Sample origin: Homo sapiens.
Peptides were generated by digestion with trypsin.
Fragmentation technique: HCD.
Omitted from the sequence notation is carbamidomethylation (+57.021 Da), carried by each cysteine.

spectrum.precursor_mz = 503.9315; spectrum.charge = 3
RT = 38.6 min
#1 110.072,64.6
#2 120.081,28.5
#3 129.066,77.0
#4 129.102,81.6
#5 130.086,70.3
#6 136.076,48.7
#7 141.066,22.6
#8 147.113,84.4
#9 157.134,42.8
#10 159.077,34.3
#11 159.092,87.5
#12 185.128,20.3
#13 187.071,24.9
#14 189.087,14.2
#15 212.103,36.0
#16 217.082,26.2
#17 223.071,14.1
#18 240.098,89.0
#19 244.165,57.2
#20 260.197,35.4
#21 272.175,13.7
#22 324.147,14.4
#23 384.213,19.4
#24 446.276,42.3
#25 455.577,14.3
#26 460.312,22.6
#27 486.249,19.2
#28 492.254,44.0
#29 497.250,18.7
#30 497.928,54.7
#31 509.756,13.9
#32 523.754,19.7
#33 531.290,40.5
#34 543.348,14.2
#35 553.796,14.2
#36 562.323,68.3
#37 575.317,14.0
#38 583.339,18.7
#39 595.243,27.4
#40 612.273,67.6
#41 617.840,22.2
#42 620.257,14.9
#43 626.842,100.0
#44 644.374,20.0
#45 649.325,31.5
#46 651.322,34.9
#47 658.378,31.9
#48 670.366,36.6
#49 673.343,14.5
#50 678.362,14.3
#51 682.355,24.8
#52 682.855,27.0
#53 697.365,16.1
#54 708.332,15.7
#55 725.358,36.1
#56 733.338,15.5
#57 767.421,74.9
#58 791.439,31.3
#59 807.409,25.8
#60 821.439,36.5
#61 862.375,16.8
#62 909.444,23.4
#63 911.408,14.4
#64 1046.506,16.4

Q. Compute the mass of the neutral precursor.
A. 1508.773 Da, the result of (m/z minus 1.00728) times 3.

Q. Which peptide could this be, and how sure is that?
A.
- EQESRLPSHWLK	firm

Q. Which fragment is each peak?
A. imm H (110.072), y1-H2O (129.102), y1-NH3 (130.086), y1 (147.113), imm W (159.092), internal ES-CO (189.087), internal ES (217.082), b2-H2O (240.098), y2 (260.197), internal HW (324.147), y6++ (384.213), y3 (446.276), precursor-H2O+++ (497.928), b9-H2O++ (523.754), y9++ (562.323), y4 (583.339), b5-H2O (612.273), y10-H2O++ (617.840), y10++ (626.842), y5 (670.366), y11-NH3++ (682.355), y11-NH3++ isotope (682.855), b6-H2O (725.358), y6 (767.421), b8-H2O (909.444), b9-H2O (1046.506)

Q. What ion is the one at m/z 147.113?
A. You are looking at y1 at m/z 147.113, which corresponds to the last residue (K), charge 1+.

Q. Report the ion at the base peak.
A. The signal at m/z 626.842 corresponds to y10++, namely the last 10 residues (ESRLPSHWLK), charge 2+.

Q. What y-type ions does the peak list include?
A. y1, y2, y3, y4, y5, y6, y9 and y10.

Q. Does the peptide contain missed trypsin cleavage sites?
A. Yes: after R5 (1 in all).